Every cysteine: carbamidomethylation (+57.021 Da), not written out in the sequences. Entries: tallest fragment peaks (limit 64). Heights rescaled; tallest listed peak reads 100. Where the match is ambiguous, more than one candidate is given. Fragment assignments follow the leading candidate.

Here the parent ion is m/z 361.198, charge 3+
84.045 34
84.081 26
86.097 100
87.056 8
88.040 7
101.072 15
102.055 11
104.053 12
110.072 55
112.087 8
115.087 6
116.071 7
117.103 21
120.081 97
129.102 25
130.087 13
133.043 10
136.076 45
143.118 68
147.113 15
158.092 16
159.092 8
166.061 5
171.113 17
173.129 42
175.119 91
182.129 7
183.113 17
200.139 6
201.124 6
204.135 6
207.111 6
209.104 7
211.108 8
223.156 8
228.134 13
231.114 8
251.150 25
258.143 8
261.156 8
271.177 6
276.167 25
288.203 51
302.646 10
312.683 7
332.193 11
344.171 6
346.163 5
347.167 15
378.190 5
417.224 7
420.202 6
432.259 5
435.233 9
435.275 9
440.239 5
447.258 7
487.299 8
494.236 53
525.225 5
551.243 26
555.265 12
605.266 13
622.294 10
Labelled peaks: 175.119 y1 +R, 440.239 y3 +QH, 555.265 y4 +D, 378.190 y6 2+ +SI, 228.134 b2 +QV, 158.092 y1-NH3, 211.108 b2-NH3, 101.072 a1, 200.139 a2, 494.236 internal IDQH, 84.045 immonium Q-NH3, 86.097 immonium L/I, 88.040 immonium D, 110.072 immonium H, 112.087 immonium R-NH3
Suggested sequence: QVVSIDQHR, probability 95%
PTMs: none
Elemental formula: C45H76N16O15
Intensity explained: 35%
Bond coverage: 5 of 8
Precursor neutral mass: 1080.572 Da

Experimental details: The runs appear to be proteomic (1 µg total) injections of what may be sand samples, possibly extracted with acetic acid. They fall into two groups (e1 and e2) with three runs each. Apparently 1 µg total protein injected on a Q Exactive with a 12 cm column at room temperature; acetic acid may have been used in extraction. Protease: trypsin. The technique used to fragment the peptides was HCD.